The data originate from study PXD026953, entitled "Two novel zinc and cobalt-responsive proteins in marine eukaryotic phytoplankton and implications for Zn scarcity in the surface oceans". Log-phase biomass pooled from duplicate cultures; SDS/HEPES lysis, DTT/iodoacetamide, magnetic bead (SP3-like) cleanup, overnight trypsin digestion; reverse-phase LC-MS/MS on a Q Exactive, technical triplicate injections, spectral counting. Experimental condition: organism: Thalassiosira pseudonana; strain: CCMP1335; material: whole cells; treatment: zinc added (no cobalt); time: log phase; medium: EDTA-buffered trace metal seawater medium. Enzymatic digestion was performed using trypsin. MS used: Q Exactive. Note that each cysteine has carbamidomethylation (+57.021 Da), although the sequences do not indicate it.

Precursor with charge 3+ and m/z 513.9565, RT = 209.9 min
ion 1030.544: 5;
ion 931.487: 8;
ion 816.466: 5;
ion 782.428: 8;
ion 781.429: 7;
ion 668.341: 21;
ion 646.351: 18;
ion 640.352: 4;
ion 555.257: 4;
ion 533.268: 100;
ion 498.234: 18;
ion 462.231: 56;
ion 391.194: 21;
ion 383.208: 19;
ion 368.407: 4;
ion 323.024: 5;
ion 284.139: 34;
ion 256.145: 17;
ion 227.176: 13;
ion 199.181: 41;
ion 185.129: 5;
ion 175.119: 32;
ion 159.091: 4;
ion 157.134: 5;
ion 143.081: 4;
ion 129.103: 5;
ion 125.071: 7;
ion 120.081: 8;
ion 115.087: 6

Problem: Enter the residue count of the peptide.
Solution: Residues: 14.

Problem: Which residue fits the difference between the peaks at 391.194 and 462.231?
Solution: It works out to 71.037, which fits alanine (A) (residue mass 71.037).

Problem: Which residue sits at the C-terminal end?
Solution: R (arginine).

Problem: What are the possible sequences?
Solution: LLPWVDGLLAASER, almost certain

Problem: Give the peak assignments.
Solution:
* 115.087 = internal-AA-CO
* 143.081 = internal-AA
* 157.134 = internal-LA-CO
* 159.091 = imm. W
* 175.119 = y1
* 185.129 = internal-LA
* 199.181 = a2
* 227.176 = b2
* 256.145 = internal-PW-CO
* 284.139 = internal-PW
* 383.208 = internal-PWV
* 391.194 = y3
* 462.231 = y4
* 498.234 = internal-PWVD
* 533.268 = y5
* 555.257 = internal-PWVDG
* 646.351 = y6
* 668.341 = internal-PWVDGL
* 781.429 = b7
* 816.466 = y8
* 931.487 = y9

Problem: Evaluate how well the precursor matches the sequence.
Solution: Compared with the calculated m/z (513.9558), the error amounts to +1.3 ppm.

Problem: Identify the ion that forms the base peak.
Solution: The ion at m/z 533.268 is y5, corresponding to the last 5 residues (AASER), charge 1+.

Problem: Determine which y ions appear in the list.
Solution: y1, y3, y4, y5, y6, y8 and y9.

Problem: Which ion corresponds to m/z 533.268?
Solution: m/z 533.268 is identified as y5, representing the last 5 residues (AASER), charge 1+.